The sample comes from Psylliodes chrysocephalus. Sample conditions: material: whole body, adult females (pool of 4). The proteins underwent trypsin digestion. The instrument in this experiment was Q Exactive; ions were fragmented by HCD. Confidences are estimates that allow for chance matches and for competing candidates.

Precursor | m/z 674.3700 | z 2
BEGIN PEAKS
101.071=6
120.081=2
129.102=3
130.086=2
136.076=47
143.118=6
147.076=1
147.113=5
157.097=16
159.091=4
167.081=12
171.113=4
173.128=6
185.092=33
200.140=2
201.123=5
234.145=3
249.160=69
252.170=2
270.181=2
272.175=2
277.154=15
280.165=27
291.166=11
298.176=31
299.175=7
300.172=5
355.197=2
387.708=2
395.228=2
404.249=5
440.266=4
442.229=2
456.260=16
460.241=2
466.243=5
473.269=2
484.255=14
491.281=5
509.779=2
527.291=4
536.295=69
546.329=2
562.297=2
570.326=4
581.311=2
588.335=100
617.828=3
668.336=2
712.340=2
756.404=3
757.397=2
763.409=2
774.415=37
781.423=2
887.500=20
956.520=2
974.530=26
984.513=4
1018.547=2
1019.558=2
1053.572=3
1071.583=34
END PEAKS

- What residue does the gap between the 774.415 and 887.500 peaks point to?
  The difference is 113.085, which corresponds to leucine or isoleucine (L/I), residue mass 113.084.

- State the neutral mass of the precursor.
  A neutral mass of 1346.725 Da follows from (m/z − 1.00728) × 2.

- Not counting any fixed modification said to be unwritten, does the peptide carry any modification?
  No, none to report.

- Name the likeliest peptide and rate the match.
    LYPSLWPSIGSK, near certain

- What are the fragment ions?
  y1-H2O at 129.102; y1-NH3 at 130.086; Y immonium at 136.076; IG-CO internal at 143.118; y1 at 147.113; PS-CO internal at 157.097; W immonium at 159.091; PS-H2O internal at 167.081; IG internal at 171.113; SL-CO internal at 173.128; PS internal at 185.092; SL internal at 201.123; y2 at 234.145; a2 at 249.160; LW-CO internal at 272.175; b2 at 277.154; PSL-H2O internal at 280.165; y3 at 291.166; PSL internal at 298.176; LW internal at 300.172; PSIG internal at 355.197; y7^2 at 387.708; y4 at 404.249; PSIGS internal at 442.229; y5-H2O at 473.269; PSLW internal at 484.255; y5 at 491.281; y10-H2O^2 at 527.291; y10^2 at 536.295; y6-H2O at 570.326; PSLWP internal at 581.311; y6 at 588.335; y11^2 at 617.828; PSLWPS internal at 668.336; y7-H2O at 756.404; y7 at 774.415; y8 at 887.500; y9-H2O at 956.520; y9 at 974.530; y10-H2O at 1053.572; y10 at 1071.583

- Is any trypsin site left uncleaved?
  The peptide contains none.

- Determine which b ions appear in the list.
  b2.